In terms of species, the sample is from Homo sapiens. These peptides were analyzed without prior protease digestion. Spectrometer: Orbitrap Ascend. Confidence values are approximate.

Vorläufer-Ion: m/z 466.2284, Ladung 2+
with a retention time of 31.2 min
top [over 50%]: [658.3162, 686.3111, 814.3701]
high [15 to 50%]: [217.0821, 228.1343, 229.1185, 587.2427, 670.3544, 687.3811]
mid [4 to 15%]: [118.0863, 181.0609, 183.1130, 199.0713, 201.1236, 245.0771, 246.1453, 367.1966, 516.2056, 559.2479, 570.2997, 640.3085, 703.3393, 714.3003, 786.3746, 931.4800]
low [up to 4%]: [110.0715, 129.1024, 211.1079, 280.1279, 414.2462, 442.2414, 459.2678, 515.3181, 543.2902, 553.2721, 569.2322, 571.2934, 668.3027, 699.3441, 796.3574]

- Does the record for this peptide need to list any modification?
  No modifications to list.

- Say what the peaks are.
  y1+ +V 118.0863
y2+ +Q 246.1453
y6+ 687.3811
b2+ +DE 245.0771
b4+ +DR 516.2056
b5+ +A 587.2427
b6+ +V 686.3111
b7+ +Q 814.3701
y2-H2O+ 228.1343
y2-NH3+ 229.1185
y6-NH3+ 670.3544
b5-H2O+ 569.2322
b6-H2O+ 668.3027
b7-H2O+ 796.3574
a2+ 217.0821
a5+ 559.2479
a6+ 658.3162
a7+ 786.3746
internal DRAV 442.2414

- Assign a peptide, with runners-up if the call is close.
  DEDRAVQV
Confidence: very strong

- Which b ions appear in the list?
  b2, b4, b5, b6 and b7.

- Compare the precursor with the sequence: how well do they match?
  With a calculated m/z of 466.2276, the error comes to +1.7 ppm.